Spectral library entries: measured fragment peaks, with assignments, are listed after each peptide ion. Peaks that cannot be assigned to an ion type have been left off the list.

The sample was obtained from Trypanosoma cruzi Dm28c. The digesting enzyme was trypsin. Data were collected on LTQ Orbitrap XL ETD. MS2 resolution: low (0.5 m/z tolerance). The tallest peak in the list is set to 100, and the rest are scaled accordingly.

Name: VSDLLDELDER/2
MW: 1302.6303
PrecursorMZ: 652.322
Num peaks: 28
284.1 7 b3-H2O+
302.1 12 b3+
304.2 17 y2+
387.2 10 a4+
415.2 12 b4+
419.2 16 y3+
500.4 7 a5+
510.3 7 b5-H2O+
528.2 21 b5+
529.2 7 b5+ isotope
532.3 19 y4+
559.4 9 y9++
602.9 6 y10++
661.3 16 y5+
758.4 6 y6-H2O+
772.4 12 b7+
773.4 4 b7+ isotope
776.3 100 y6+
777.3 38 y6+ isotope
885.5 11 b8+
886.5 5 b8+ isotope
889.4 56 y7+
890.4 23 y7+ isotope
1000.4 8 b9+
1001.5 5 b9+ isotope
1002.5 11 y8+
1117.5 13 y9+
1118.5 6 y9+ isotope
ID confidence: 99%

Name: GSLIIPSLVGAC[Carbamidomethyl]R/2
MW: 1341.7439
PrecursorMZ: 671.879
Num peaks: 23
258.2 2 b3+
343.4 5 a4+
353.2 4 b4-H2O+
371.2 17 b4+
372.3 2 b4+ isotope
430.3 4 y8++
456.3 9 a5+
463.3 10 y4+
466.3 10 b5-H2O+
484.4 21 b5+
485.4 5 b5+ isotope
486.9 5 y9++
562.4 5 y5+
763.5 2 b8-H2O+
781.6 5 b8+
859.5 100 y8+
860.5 38 y8+ isotope
862.6 2 b9-H2O+
880.7 5 b9+
881.7 2 b9+ isotope
937.6 2 b10+
972.5 14 y9+
973.5 7 y9+ isotope
ID confidence: 99%